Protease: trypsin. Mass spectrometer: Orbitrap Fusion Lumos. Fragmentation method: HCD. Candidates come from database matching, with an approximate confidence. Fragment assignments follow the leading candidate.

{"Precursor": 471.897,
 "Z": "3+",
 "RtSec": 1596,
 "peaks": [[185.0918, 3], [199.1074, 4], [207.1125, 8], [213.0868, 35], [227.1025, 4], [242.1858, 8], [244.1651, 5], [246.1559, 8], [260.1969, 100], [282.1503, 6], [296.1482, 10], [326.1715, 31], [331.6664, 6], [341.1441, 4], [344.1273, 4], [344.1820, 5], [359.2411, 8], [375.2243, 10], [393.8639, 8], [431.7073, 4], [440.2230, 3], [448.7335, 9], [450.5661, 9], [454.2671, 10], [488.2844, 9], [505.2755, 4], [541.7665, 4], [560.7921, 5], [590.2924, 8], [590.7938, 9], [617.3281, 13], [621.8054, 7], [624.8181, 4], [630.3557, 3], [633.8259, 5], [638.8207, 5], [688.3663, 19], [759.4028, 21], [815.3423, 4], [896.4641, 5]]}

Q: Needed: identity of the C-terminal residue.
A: The residue is arginine (R).

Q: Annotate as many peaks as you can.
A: 246.1559: y(2) +AR | 359.2411: y(3) +I | 488.2844: y(4) +E | 617.3281: y(5) +E | 688.3663: y(6) +A | 759.4028: y(7) +A | 896.4641: y(8) +H | 448.7335: y(8)^2+ | 505.2755: y(9)^2+ +L | 633.8259: y(11)^2+ +EQ | 440.2230: y(8)-NH3^2+ | 560.7921: y(10)-NH3^2+ | 624.8181: y(11)-H2O^2+ | 213.0868: b(2)-CH4SO | 341.1441: b(3)-CH4SO | 450.5661: precursor-CH4SO^3+

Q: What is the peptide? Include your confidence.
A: M(ox)EQLHAAEEIAR [99%]